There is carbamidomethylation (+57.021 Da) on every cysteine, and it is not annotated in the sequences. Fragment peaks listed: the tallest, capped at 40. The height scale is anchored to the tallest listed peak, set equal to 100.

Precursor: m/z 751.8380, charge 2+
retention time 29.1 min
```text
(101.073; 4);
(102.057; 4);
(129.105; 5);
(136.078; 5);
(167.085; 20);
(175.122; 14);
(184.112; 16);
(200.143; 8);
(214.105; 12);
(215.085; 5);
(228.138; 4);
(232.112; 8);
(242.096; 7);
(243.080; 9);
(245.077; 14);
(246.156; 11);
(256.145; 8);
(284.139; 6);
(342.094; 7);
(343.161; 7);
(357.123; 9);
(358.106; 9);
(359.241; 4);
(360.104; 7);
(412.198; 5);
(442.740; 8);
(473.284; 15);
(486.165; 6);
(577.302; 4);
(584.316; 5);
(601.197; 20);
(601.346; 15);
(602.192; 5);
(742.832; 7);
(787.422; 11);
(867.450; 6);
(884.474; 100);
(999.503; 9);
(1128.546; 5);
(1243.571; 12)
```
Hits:
1) QMDEDPWQNIAR: 99%
Mods: none
Formula: C63H95N19O22S
Monoisotopic mass: 1501.6620 Da
Error: -0.4 ppm
Matched intensity: 74%
Observed mass: 1501.661 Da
Stretches of unproven order: Q1-M2, A11-R12
Identified fragments:
y2 +AR	246.156
y3 +I	359.241
y4 +N	473.284
y5 +Q	601.346
y6 +W	787.422
y7 +P	884.474
y7++	442.740
y8 +D	999.503
y9 +E	1128.546
y10 +D	1243.571
y5-NH3	584.316
y7-NH3	867.450
b2-H2O	242.096
b2-NH3	243.080
b3-H2O	357.123
b3-NH3	358.106
b4-H2O	486.165
b5-H2O	601.197
a2	232.112
p-H2O++	742.832
int. DE	245.077
int. PW-CO	256.145
int. PW	284.139
int. DED-H2O	342.094
int. DED	360.104
int. PWQ	412.198

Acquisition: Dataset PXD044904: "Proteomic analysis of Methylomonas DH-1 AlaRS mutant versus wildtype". Sample organism: Methylomonas sp. Conditions of this sample: strain: DH-1; material: cells; medium: nitrate mineral salts medium with 20% methane. Protease for the digest: trypsin. Spectra were recorded on Q Exactive Plus using HCD fragmentation.